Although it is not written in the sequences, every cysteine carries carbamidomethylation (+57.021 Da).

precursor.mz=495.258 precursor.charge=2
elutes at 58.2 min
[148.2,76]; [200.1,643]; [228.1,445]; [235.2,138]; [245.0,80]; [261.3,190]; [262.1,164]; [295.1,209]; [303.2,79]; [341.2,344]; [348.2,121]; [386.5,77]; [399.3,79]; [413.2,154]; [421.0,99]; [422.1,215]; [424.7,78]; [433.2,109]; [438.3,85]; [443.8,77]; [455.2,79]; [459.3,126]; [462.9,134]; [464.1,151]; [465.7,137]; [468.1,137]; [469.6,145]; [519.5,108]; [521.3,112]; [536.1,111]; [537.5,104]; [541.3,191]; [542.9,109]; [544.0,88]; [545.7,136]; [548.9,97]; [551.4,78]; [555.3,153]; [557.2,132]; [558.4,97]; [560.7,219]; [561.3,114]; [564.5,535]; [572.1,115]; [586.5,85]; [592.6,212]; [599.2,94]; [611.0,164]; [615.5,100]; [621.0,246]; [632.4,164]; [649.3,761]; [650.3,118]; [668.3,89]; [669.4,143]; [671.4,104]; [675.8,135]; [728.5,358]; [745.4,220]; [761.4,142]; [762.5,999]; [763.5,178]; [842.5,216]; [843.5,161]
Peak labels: y1 +E (148.2) | y2 +N (262.1) | y4 +CV (521.3) | y5 +K (649.3) | y6 +L (762.5) | y7^2+ +L (438.3) | b2 +NL (228.1) | b3 +L (341.2) | b6 +KCV (728.5) | b7 +N (842.5) | y6-NH3 (745.4) | a2 (200.1) | y5 isotope (650.3) | y6 isotope (763.5)
Sequence: NLLKCVNE
Match confidence: 0.99
Modified residues: only the fixed ones | Calculated monoisotopic mass: 988.5012 Da | Protein: Uncharacterized protein C23D3.16 (SPAC23D3.16, C6Y4A8) | Protein positions: 8-15 | Protein's organism: Schizosaccharomyces pombe | Precursor neutral mass: 988.501 Da | Residues the ladder does not order: C5-V6

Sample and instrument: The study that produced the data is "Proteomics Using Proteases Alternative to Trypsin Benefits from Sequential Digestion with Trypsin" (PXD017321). The material is from Schizosaccharomyces pombe OY26. Experimental condition: strain: oy26; material: whole cell lysate; extract: in-gel digest with GluC. Protease used: Glu-C. The measurements used LTQ Orbitrap Elite as the mass spectrometer and CID for fragmentation. Low-resolution MS/MS; allow 0.5 m/z on fragment masses.